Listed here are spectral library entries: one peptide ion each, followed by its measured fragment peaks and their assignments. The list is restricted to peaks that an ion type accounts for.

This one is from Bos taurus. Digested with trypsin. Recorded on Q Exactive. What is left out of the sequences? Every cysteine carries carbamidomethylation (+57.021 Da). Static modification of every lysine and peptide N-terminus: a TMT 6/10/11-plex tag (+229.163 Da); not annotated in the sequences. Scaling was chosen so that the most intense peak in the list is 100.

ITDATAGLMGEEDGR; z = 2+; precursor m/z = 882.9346
102.056|3 imm. E
112.087|5 imm. R-NH3
158.092|9 y1-NH3+
175.119|14 y1+
187.071|3 DA internal
215.114|4 y2-NH3+
230.170|100 intact tag
232.140|57 y2+
315.259|16 a1+
343.254|17 b1+
347.167|7 y3+
444.304|5 b2+
476.212|5 y4+
559.329|22 b3+
630.371|5 b4+
645.243|2 y6-NH3+
662.269|3 y6+
731.410|6 b5+
793.311|2 y7+
802.449|5 b6+
859.474|12 b7+
873.917|4 parent-H2O++
963.409|4 y9+
972.558|6 b8+
1034.455|4 y10+
1103.587|3 b9+
1135.492|3 y11+
1206.539|17 y12+
1321.586|3 y13+
1422.612|12 y14+
1533.717|4 b13+
Est. probability: 0.99

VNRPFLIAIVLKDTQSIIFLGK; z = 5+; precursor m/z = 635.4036
101.071|5 imm. Q
120.081|82 imm. F
230.170|20 intact tag
233.165|13 FL-CO internal
261.159|6 FL internal
376.275|17 y1+
433.297|100 y2+
535.342|5 b7++
546.382|33 y3+
570.858|20 b8++
608.405|18 b12+++
627.401|22 b9++
646.748|18 b13+++
676.934|16 b10++
680.432|11 b14+++
693.450|29 y4+
723.117|18 b15+++
752.128|35 b16+++
789.825|11 b17+++
806.532|7 y5+
827.518|10 b18+++
1119.177|3 b16-NH3++
1127.691|7 b16++
Est. probability: 0.99

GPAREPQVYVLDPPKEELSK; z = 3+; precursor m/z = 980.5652
136.076|2 imm. Y
226.118|1 PQ internal
230.170|19 intact tag
287.191|1 b1+
376.275|5 y1+
463.307|4 y2+
532.806|1 b8++
552.371|1 PPK internal
576.391|2 y3+
596.371|2 y6++
611.385|1 b4+
614.339|4 b9++
644.896|10 y7++
663.872|3 b10++
681.412|1 PPKE internal
684.417|2 y8-H2O++
693.423|100 y8++
705.434|2 y4+
712.432|2 a5+
720.413|1 b11++
723.397|2 b5-NH3+
740.425|2 b5+
777.927|14 b12++
810.456|2 PPKEE internal
834.476|2 y5+
923.540|1 PPKEEL internal
974.894|2 parent-NH3+++
1288.784|2 y7+
1385.843|7 y8+
1482.862|3 y9-H2O+
1537.821|2 b12-NH3+
1554.848|31 b12+
Est. probability: 0.99

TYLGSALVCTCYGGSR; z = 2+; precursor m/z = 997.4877
112.087|3 imm. R-NH3
133.043|4 imm. C(cam)
136.076|11 imm. Y
158.092|4 y1-NH3+
175.119|13 y1+
230.170|100 intact tag
303.223|8 a1+
331.218|19 b1+
359.169|2 y4-NH3+
466.285|5 a2+
494.281|14 b2+
539.264|2 y5+
579.370|3 a3+
607.366|7 b3+
664.385|5 b4+
751.419|6 b5+
800.335|3 y7+
822.453|8 b6+
935.540|8 b7+
1034.614|5 b8+
1059.428|4 y9+
1172.516|4 y10+
1243.559|2 y11+
1330.584|3 y12+
1387.609|10 y13+
1500.691|5 y14+
1663.761|4 y15+
Est. probability: 0.99

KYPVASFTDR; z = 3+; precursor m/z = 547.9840
112.087|9 imm. R-NH3
120.081|28 imm. F
136.076|14 imm. Y
158.093|15 y1-NH3+
169.134|10 PV-CO internal
175.119|78 y1+
197.129|6 PV internal
230.170|100 intact tag
273.119|6 y2-NH3+
294.218|25 b1++
374.167|4 y3-NH3+
375.749|27 b2++
424.276|5 b3++
473.811|22 b4++
509.330|18 b5++
543.840|6 b6-H2O++
552.845|18 b6++
587.430|7 b1+
625.294|8 y5+
626.382|5 b7++
696.330|18 y6+
734.424|18 b9++
795.401|6 y7+
892.453|24 y8+
1055.518|9 y9+
Est. probability: 0.99

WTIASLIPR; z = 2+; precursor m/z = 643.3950
112.087|8 imm. R-NH3
158.092|7 y1-NH3+
159.092|35 imm. W
175.119|22 y1+
230.170|100 intact tag
255.145|31 y2-NH3+
272.172|28 y2+
385.254|4 y3+
388.253|7 a1+
416.247|16 b1+
517.300|12 b2+
630.385|9 b3+
656.413|7 y6+
701.418|14 b4+
770.433|10 b5-H2O+
788.450|25 b5+
870.542|18 y8+
883.520|8 b6-H2O+
901.532|13 b6+
1014.620|7 b7+
Est. probability: 0.99